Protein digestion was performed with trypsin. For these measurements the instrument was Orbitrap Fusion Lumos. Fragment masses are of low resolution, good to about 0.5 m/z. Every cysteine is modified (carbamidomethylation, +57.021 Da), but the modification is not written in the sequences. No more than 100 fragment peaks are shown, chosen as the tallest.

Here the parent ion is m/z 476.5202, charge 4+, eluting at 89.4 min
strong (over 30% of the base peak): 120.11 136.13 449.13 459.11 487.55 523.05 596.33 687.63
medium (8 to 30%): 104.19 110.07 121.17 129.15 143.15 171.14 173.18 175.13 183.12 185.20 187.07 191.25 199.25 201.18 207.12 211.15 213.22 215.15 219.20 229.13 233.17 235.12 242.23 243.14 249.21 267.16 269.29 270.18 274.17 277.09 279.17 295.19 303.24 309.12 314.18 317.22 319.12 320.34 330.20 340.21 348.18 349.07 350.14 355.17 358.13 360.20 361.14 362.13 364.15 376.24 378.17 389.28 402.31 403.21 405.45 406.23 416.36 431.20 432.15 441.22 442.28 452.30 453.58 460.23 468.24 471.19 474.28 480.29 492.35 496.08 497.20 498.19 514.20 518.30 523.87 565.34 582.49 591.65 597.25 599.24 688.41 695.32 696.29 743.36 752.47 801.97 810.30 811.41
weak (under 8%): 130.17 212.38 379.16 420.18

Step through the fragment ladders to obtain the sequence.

Given a precursor m/z of 476.5202 and a charge of 4+, the neutral mass equals 1902.052 Da.

y ions read from the C-terminal end; the starting point is water plus a proton (19.018):
y1 175.13: +156.11 = R
y2 303.24: +128.11 = K/Q
y3 360.20: +56.96 = G
y4 497.20: +137.00 = H
y5 596.33: +99.13 = V
y6 695.32: +98.99 = V
y7 810.30: +114.98 = D
MH+ minus the last y ion: 1092.76 = residues not identified by this step

Beginning at a proton (1.007), read the b ions from the N-terminus:
b2 242.23: +241.22 = maybe K/Q + L/I; order not shown
b3 355.17: +112.94 = L/I
b4 452.30: +97.13 = P
b5 565.34: +113.04 = L/I

Across the two ladders, b 565.34 to the complement of y 810.30: 528.43 = residues not identified by this step

So far the sequence reads <gap 241.22>LPL<gap 528.43>DVVHG(K/Q)R, with masses in place of the unread parts. L stands for leucine or isoleucine, which have the same mass.

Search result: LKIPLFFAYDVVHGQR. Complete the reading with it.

241.22: LK, 241.179 by calculation
528.43: FFAY, 528.237 by calculation
Peptide mass: 1902.052 Da (calculated).

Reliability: 0.99
Peak annotations: 110.07 (imm H) | 120.11 (imm F) | 136.13 (imm Y) | 175.13 (y1) | 242.23 (b2) | 303.24 (y2) | 355.17 (b3) | 360.20 (y3) | 452.30 (b4) | 487.55 (y8^2) | 497.20 (y4) | 523.05 (y9^2) | 565.34 (b5) | 596.33 (y5) | 597.25 (y5 13C) | 695.32 (y6) | 810.30 (y7) | 811.41 (y7 13C)